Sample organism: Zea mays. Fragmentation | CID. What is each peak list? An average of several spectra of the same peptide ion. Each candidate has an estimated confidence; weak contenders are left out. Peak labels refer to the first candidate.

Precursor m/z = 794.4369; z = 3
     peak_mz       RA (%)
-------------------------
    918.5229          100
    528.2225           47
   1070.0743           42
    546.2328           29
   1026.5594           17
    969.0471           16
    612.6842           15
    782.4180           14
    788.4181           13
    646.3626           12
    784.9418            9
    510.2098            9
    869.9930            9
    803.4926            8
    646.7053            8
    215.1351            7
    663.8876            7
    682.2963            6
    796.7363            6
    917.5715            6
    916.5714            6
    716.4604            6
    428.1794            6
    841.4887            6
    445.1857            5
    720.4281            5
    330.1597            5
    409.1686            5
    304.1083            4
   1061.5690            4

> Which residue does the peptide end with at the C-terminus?
Lysine [K].

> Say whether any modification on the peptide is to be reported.
No, none to report.

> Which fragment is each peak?
215.1351 -> a2 | 304.1083 -> int(SDT) | 330.1597 -> b3 | 445.1857 -> b4 | 528.2225 -> b5-H2O | 546.2328 -> b5 | 663.8876 -> y12++ | 682.2963 -> b7-H2O | 716.4604 -> y6 | 720.4281 -> y13++ | 784.9418 -> y14++ | 788.4181 -> p-H2O+++ | 803.4926 -> y7 | 841.4887 -> y15++ | 869.9930 -> y16++ | 916.5714 -> y8 | 917.5715 -> y8 isotope | 918.5229 -> y17++ | 969.0471 -> y18++ | 1026.5594 -> y19++ | 1070.0743 -> y20++

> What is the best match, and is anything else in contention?
#1 ELSDTPGLEISSHVLSPIVFLK, 0.99

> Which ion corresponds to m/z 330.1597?
The peak at m/z 330.1597 is the ion b3, which here means the first 3 residues (ELS), charge 1+.

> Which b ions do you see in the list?
b3, b4 and b5.

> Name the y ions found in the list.
y6, y7, y8, y12, y13, y14, y15, y16, y17, y18, y19 and y20.